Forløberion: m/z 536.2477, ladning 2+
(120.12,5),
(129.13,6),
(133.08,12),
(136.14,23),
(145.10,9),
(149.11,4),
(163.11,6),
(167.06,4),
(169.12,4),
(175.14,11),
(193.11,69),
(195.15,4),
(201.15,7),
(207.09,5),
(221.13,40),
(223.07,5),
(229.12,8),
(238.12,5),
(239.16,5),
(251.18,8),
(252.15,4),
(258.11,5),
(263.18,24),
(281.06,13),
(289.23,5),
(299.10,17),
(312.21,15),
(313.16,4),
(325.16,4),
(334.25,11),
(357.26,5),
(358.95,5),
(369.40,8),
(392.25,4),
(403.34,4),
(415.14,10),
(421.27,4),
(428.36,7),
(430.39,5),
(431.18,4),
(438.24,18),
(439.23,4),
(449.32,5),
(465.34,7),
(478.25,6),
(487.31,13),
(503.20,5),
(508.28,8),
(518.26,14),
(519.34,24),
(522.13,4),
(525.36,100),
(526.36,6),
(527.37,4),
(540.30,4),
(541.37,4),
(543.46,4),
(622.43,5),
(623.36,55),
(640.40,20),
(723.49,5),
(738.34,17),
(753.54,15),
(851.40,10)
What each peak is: 175.14 is y1 +R, 623.36 is y5, 312.21 is y5²⁺, 738.34 is y6 +D, 851.40 is y7 +L, 221.13 is b2 +GY, 334.25 is b3 +L, 449.32 is b4 +D, 258.11 is y2-H3PO4, 357.26 is y3-H3PO4, 438.24 is y3-NH3, 428.36 is y4-H3PO4, 525.36 is y5-H3PO4, 263.18 is y5-H3PO4²⁺, 640.40 is y6-H3PO4, 753.54 is y7-H3PO4, 193.11 is a2, 421.27 is a4, 518.26 is a5, 487.31 is precursor-H3PO4²⁺, 136.14 is Y immonium, 439.23 is y3-NH3 13C
Putative peptide: GYLDPAVT[Phospho]R
Match confidence: 99%
Other candidates: none in contention
Precursor error: +1.0 ppm
Explained intensity: 64%
Bond coverage: 4 of 8
Source protein: Formin-like protein 2 (FMNL2, Q96PY5)
Protein positions: 85-93
Measured neutral mass: 1070.481 Da
Order taken from the database: G1-Y2, P5-T8

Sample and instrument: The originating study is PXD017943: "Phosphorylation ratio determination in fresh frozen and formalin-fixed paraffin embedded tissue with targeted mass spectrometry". The sample comes from Homo sapiens. Sample conditions: material: formalin-fixed paraffin-embedded brain tissue; clinical group: glioblastoma multiforme. Analysis was carried out on Orbitrap Fusion Lumos. Expect fragment mass errors of up to 0.5 m/z.